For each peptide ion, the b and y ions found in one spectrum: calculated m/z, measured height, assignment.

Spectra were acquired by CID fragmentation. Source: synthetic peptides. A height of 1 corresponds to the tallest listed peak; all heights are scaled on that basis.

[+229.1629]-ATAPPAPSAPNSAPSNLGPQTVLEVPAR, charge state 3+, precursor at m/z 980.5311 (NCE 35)
{301.207, 0.04} [b1]
{343.209, 0.74} [y3]
{402.255, 0.07} [b2]
{442.277, 0.32} [y4]
{442.764, 0.07} [y8^2]
{473.292, 0.53} [b3]
{506.793, 0.01} [y9^2]
{555.319, 0.03} [y10^2]
{570.345, 0.03} [b4]
{571.320, 0.12} [y5]
{684.404, 0.31} [y6]
{697.394, 0.03} [y13^2]
{738.435, 0.95} [b6]
{740.910, 0.11} [y14^2]
{783.472, 0.08} [y7]
{789.436, 1.00} [y15^2]
{824.954, 0.12} [y16^2]
{835.488, 0.04} [b7]
{868.471, 0.05} [y17^2]
{884.520, 0.07} [y8]
{922.520, 0.26} [b8]
{925.492, 0.03} [y18^2]
{974.018, 0.03} [y19^2]
{993.557, 0.62} [b9]
{1009.537, 0.15} [y20^2]
{1101.579, 0.31} [y22^2]
{1109.631, 0.15} [y10]
{1137.098, 0.14} [y23^2]
{1166.653, 0.54} [y11]
{1185.624, 0.04} [y24^2]
{1204.652, 0.05} [b11]
{1234.151, 0.07} [y25^2]
{1269.669, 0.03} [y26^2]
{1279.737, 0.07} [y12]
{1291.684, 0.16} [b12]
{1320.193, 0.03} [y27^2]
{1362.721, 0.59} [b13]
{1393.780, 0.07} [y13]
{1577.865, 0.38} [y15]
{1648.902, 0.03} [y16]
{1660.849, 0.03} [b16]
{1773.933, 0.07} [b17]
{1830.955, 0.01} [b18]

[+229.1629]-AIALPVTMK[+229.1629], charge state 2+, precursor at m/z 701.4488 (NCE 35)
{301.207, 0.19} [b1]
{376.276, 0.37} [y1]
{414.291, 0.19} [b2]
{485.328, 0.46} [b3]
{507.316, 0.08} [y2]
{598.413, 0.73} [b4]
{608.364, 0.11} [y3]
{695.465, 0.04} [b5]
{707.432, 0.02} [y4]
{794.534, 0.04} [b6]
{804.485, 1.00} [y5]
{895.581, 0.05} [b7]
{917.569, 0.15} [y6]
{988.606, 0.21} [y7]
{1026.622, 0.13} [b8]
{1101.690, 0.11} [y8]

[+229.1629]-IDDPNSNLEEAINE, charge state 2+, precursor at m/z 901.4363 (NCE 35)
{262.103, 0.14} [y2]
{343.254, 0.29} [b1]
{375.187, 0.21} [y3]
{446.225, 0.21} [y4]
{458.281, 0.21} [b2]
{573.308, 0.50} [b3]
{575.267, 0.14} [y5]
{670.361, 0.64} [b4]
{704.310, 0.14} [y6]
{784.404, 0.36} [b5]
{817.394, 0.14} [y7]
{871.436, 0.36} [b6]
{985.479, 0.43} [b7]
{1098.563, 1.00} [b8]
{1227.605, 0.79} [b9]
{1229.564, 0.21} [y11]
{1356.648, 0.57} [b10]
{1427.685, 0.71} [b11]
{1459.618, 0.29} [y13]
{1540.769, 0.86} [b12]

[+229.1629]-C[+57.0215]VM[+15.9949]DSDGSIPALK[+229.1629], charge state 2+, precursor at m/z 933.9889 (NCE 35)
{376.276, 0.25} [y1]
{390.201, 0.06} [b1]
{489.360, 0.19} [y2]
{657.450, 1.00} [y4]
{751.332, 0.31} [b4]
{770.534, 0.06} [y5]
{914.587, 0.62} [y7]
{953.391, 0.38} [b6]
{1097.444, 0.12} [b8]
{1116.646, 0.44} [y9]
{1210.528, 0.38} [b9]
{1378.708, 0.06} [y11]
{1491.702, 0.12} [b12]

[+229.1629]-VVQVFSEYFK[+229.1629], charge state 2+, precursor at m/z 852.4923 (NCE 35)
{329.239, 0.45} [b1]
{376.276, 0.25} [y1]
{428.307, 0.38} [b2]
{523.344, 0.30} [y2]
{556.366, 0.75} [b3]
{574.813, 0.97} [y7^2]
{655.434, 0.65} [b4]
{686.407, 0.60} [y3]
{688.377, 0.01} [y9^2]
{802.502, 0.40} [b5]
{815.450, 0.19} [y4]
{889.534, 0.15} [b6]
{902.482, 0.51} [y5]
{1018.577, 0.36} [b7]
{1049.551, 1.00} [y6]
{1148.619, 0.48} [y7]
{1181.640, 0.26} [b8]
{1276.677, 0.48} [y8]
{1328.709, 0.20} [b9]
{1375.746, 0.72} [y9]

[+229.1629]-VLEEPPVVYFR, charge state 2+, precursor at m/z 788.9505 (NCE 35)
{329.239, 0.20} [b1]
{442.323, 0.14} [b2]
{485.251, 0.03} [y3]
{571.365, 0.35} [b3]
{584.319, 0.03} [y4]
{700.408, 0.70} [b4]
{797.461, 0.03} [b5]
{877.493, 1.00} [y7]
{993.582, 0.11} [b7]
{1006.536, 0.23} [y8]
{1092.650, 0.12} [b8]
{1135.578, 0.17} [y9]
{1248.662, 0.35} [y10]
{1255.714, 0.05} [b9]
{1402.782, 0.05} [b10]

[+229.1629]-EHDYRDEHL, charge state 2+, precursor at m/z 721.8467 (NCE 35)
{269.161, 0.02} [y2]
{359.213, 0.06} [b1]
{398.203, 0.03} [y3]
{465.735, 0.01} [b5^2]
{496.272, 0.05} [b2]
{513.230, 0.04} [y4]
{523.249, 0.15} [b6^2]
{542.744, 0.02} [y8^2]
{587.770, 0.19} [b7^2]
{611.299, 1.00} [b3]
{656.299, 0.32} [b8^2]
{669.331, 0.03} [y5]
{774.362, 0.01} [b4]
{832.395, 0.84} [y6]
{930.463, 0.03} [b5]
{947.422, 0.04} [y7]
{1045.490, 0.10} [b6]
{1084.481, 0.06} [y8]
{1174.533, 0.04} [b7]

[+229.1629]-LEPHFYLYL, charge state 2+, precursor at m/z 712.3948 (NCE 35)
{295.165, 0.02} [y2]
{353.708, 0.06} [b4^2]
{427.242, 0.11} [b5^2]
{428.224, 0.08} [y6^2]
{472.297, 0.10} [b2]
{508.774, 0.53} [b6^2]
{565.316, 1.00} [b7^2]
{569.350, 0.01} [b3]
{571.313, 0.02} [y4]
{646.847, 0.69} [b8^2]
{706.409, 0.04} [b4]
{853.477, 0.07} [b5]
{952.493, 0.04} [y7]
{1016.540, 0.04} [b6]
{1129.624, 0.02} [b7]

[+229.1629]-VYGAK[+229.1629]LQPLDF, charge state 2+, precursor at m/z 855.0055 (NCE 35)
{329.239, 0.05} [b1]
{489.313, 0.04} [b5^2]
{491.250, 0.06} [y4]
{492.302, 0.03} [b2]
{545.855, 0.04} [b6^2]
{549.323, 0.01} [b3]
{609.884, 0.60} [b7^2]
{620.361, 0.02} [b4]
{658.411, 0.03} [b8^2]
{714.953, 0.17} [b9^2]
{772.466, 1.00} [b10^2]
{977.618, 0.05} [b5]
{1089.651, 0.02} [y7]
{1090.703, 0.07} [b6]
{1160.688, 0.01} [y8]
{1217.709, 0.04} [y9]
{1218.761, 0.19} [b7]
{1380.772, 0.05} [y10]

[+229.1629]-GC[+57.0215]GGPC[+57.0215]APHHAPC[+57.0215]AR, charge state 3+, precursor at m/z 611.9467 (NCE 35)
{175.119, 0.03} [y1]
{252.123, 0.02} [y4^2]
{287.192, 0.03} [b1]
{356.171, 0.19} [y6^2]
{406.187, 0.03} [y3]
{424.701, 0.19} [y7^2]
{447.222, 0.05} [b2]
{473.227, 0.27} [y8^2]
{503.239, 0.78} [y4]
{504.244, 0.22} [b3]
{508.746, 0.12} [y9^2]
{561.265, 0.53} [b4]
{562.252, 0.69} [b9^2]
{574.277, 1.00} [y5]
{588.761, 0.16} [y10^2]
{630.782, 0.53} [b10^2]
{637.287, 0.06} [y11^2]
{658.318, 0.05} [b5]
{666.300, 0.73} [b11^2]
{694.309, 0.08} [y13^2]
{711.336, 0.95} [y6]
{714.827, 0.06} [b12^2]
{774.324, 0.05} [y14^2]
{794.842, 0.11} [b13^2]
{818.349, 0.27} [b6]
{830.361, 0.23} [b14^2]
{848.394, 0.17} [y7]
{889.386, 0.80} [b7]
{945.447, 0.30} [y8]
{986.439, 0.03} [b8]
{1016.484, 0.03} [y9]
{1123.497, 0.16} [b9]

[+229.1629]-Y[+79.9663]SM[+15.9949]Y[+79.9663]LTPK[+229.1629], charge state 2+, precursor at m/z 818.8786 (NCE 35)
{376.276, 0.17} [y1]
{473.328, 1.00} [y2]
{560.232, 0.05} [b2]
{574.376, 0.20} [y3]
{687.460, 0.08} [y4]
{707.267, 0.05} [b3]
{930.490, 0.04} [y5]
{950.297, 0.06} [b4]
{1063.381, 0.18} [b5]
{1077.525, 0.03} [y6]
{1164.557, 0.20} [y7]
{1261.481, 0.04} [b7]

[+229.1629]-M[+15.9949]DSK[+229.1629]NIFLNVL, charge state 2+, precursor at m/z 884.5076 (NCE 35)
{377.206, 0.02} [b1]
{458.297, 0.01} [y4]
{492.233, 0.09} [b2]
{525.786, 0.04} [b5^2]
{582.328, 0.14} [b6^2]
{638.895, 0.01} [y9^2]
{655.863, 0.25} [b7^2]
{712.405, 0.35} [b8^2]
{718.450, 0.01} [y6]
{769.426, 1.00} [b9^2]
{818.960, 0.97} [b10^2]
{832.493, 0.05} [y7]
{1050.565, 0.01} [b5]
{1163.649, 0.04} [b6]
{1276.783, 0.17} [y9]
{1310.718, 0.03} [b7]
{1391.810, 0.02} [y10]
{1423.802, 0.02} [b8]